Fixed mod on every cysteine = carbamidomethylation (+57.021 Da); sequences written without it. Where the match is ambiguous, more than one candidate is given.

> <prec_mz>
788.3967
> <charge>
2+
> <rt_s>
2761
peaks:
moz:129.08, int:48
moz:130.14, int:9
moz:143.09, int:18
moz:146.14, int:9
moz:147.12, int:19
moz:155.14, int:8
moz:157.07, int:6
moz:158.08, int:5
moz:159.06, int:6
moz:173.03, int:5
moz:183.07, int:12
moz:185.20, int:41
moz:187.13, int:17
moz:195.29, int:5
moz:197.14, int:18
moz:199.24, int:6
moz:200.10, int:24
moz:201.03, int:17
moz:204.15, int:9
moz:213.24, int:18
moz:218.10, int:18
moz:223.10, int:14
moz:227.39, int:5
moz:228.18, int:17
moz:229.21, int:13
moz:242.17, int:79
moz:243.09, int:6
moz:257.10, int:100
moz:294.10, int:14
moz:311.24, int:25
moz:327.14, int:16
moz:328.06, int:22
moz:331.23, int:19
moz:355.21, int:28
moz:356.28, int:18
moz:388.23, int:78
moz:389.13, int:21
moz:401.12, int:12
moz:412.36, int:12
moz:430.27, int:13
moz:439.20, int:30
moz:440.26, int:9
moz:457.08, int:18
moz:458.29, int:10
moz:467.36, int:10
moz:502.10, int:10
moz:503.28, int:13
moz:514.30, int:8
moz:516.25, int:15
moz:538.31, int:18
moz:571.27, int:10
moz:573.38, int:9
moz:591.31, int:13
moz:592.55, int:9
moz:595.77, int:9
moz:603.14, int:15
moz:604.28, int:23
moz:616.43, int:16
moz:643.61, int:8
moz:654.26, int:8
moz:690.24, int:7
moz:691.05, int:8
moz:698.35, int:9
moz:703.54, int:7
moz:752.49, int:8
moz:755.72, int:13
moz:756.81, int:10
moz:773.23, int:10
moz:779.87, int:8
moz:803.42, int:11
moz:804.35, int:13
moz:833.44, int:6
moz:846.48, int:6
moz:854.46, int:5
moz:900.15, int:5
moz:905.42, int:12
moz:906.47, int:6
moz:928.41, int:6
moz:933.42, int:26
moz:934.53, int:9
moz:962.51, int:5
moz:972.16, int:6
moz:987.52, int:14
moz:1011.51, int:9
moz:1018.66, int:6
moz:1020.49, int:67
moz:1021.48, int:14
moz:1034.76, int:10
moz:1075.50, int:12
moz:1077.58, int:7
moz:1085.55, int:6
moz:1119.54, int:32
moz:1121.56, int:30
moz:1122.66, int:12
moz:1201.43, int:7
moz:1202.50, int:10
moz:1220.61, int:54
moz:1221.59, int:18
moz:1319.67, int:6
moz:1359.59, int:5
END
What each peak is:
129.08  b2
147.12  y1
200.10  y2-18
218.10  y2
257.10  b3
331.23  y3
412.36  y4-18
430.27  y4
439.20  b5-18
467.36  y9^2+
538.31  b6-18
616.43  y6
846.48  y8
933.42  y9
934.53  y9 isotope
1020.49  y10
1021.48  y10 isotope
1119.54  y11
1220.61  y12
1221.59  y12 isotope
1319.67  y13
Rank 1: GAQVTVSSDDADVLAK (prob. 0.99)
Formula: C65H110N18O27; Calculated mass: 1574.7788 Da; Taxon: Mycolicibacterium smegmatis; Neutral mass: 1574.779 Da; Order not fixed by the main ion series: G1-A2, A11-D12

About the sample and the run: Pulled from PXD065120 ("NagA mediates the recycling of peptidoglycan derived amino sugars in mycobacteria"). The sample is from Mycolicibacterium smegmatis. The sample: material: whole cells; medium: Middlebrook 7H9; time: mid-exponential phase (OD600 0.8); genotype: nagA deletion mutant. The protease used was trypsin. The spectra were recorded on Orbitrap Fusion. Low-resolution MS/MS; allow 0.5 m/z on fragment masses.